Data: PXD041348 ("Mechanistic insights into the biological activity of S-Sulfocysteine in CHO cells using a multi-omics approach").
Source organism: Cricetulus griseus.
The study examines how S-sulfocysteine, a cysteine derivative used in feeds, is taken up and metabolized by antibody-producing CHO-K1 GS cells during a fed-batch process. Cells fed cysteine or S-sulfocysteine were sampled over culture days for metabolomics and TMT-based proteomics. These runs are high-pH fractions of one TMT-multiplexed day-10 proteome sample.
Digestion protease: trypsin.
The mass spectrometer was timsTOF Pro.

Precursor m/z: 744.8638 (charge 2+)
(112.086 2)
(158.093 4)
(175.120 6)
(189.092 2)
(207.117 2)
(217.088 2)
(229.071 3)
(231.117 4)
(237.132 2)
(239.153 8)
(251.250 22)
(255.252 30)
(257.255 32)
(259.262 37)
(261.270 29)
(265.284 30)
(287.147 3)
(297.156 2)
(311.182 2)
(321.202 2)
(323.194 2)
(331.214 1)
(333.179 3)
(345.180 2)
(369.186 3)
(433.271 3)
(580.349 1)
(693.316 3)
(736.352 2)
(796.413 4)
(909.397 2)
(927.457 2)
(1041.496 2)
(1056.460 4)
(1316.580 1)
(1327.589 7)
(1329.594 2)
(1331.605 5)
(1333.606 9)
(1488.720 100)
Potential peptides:
#1 (tmtpro)-QFSEMNC(cam)LR: 90%
Intensity explained: 35%
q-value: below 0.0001
Species: Cricetulus griseus
Observed mass: 1487.713 Da
Order not shown by the fragments: S3-E4, C7-L8
Labelled peaks:
mz,ion
112.086,imm(R-NH3)
158.093,y1-NH3
175.120,y1
433.271,b1
580.349,b2
693.316,y5
736.352,precursor-NH3++
796.413,b4
909.397,y7
927.457,b5
1041.496,b6
1056.460,y8
1488.720,precursor